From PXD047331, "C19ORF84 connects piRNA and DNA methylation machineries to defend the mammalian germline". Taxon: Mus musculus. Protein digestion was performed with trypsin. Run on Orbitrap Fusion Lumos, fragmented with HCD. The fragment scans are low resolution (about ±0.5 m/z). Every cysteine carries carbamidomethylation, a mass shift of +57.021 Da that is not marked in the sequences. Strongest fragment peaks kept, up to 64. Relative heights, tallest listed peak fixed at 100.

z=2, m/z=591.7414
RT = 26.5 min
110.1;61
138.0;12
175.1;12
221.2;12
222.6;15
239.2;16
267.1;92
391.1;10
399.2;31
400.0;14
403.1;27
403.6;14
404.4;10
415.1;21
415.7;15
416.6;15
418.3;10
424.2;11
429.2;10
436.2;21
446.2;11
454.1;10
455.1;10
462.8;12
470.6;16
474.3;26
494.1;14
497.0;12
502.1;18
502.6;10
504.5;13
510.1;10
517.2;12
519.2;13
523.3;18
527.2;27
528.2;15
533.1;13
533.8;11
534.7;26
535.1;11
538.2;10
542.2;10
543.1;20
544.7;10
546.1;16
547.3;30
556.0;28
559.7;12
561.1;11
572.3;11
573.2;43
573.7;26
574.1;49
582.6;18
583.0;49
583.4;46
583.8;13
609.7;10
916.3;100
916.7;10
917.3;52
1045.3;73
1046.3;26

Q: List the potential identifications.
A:
- HESEEGDSHR (0.98)

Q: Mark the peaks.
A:
  175.1 y(1)
  239.2 a(2)
  267.1 b(2)
  399.2 y(3)
  455.1 a(4)
  523.3 y(9)(2+)
  583.0 precursor-H2O(2+)
  916.3 y(8)
  1045.3 y(9)
  1046.3 y(9)+i

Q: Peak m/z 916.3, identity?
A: m/z 916.3 is identified as y(8), representing the last 8 residues (SEEGDSHR), charge 1+.